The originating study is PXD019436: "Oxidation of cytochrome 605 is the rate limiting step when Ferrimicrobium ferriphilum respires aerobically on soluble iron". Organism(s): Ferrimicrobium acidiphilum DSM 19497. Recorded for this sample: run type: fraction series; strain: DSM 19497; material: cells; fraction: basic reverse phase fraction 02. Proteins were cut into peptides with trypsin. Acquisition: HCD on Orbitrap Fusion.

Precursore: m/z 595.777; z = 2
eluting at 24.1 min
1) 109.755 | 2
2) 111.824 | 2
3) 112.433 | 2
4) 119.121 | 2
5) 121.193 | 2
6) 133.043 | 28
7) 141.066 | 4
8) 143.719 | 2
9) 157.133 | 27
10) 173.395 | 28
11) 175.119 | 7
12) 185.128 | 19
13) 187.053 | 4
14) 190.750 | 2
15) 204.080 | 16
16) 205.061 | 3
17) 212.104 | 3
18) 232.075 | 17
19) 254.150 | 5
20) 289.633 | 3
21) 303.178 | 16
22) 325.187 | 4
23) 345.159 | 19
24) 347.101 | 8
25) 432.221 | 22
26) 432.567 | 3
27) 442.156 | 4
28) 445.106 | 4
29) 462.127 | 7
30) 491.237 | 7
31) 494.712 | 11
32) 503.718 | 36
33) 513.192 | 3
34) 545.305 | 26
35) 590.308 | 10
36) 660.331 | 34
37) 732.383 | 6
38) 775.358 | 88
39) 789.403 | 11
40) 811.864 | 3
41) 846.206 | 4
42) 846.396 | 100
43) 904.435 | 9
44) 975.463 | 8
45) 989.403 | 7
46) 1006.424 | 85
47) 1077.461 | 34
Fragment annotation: y1 = 175.119 | y2 = 303.178 | y3 = 432.221 | y4 = 545.305 | y5 = 660.331 | y6 = 775.358 | y7 = 846.396 | y8 = 1006.424 | y8²⁺ = 503.718 | y9 = 1077.461 | b2 = 185.128 | b3 = 345.159 | y8-NH3 = 989.403 | y8-H2O²⁺ = 494.712 | a2 = 157.133 | AC(+57.02)-CO internal = 204.080 | AC(+57.02) internal = 232.075 | C(+57.02)AD internal = 347.101 | C(+57.02)ADD internal = 462.127 | imm(C(cam)) = 133.043
Top candidate: LAC(+57.02)ADDIEQR
Match confidence: 99%
Modifications: carbamidomethylation on C3
Theoretical neutral mass: 1189.5397 Da
Intensity explained: 81%
Bonds covered: 9 of 9
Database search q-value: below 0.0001
From protein: L-lysine--8-amino-7-oxononanoate transaminase (bioK1, A0A0D8FYE0)
Residues: 197-206
Termini: one end was not made by the enzyme
Stretches of unproven order: none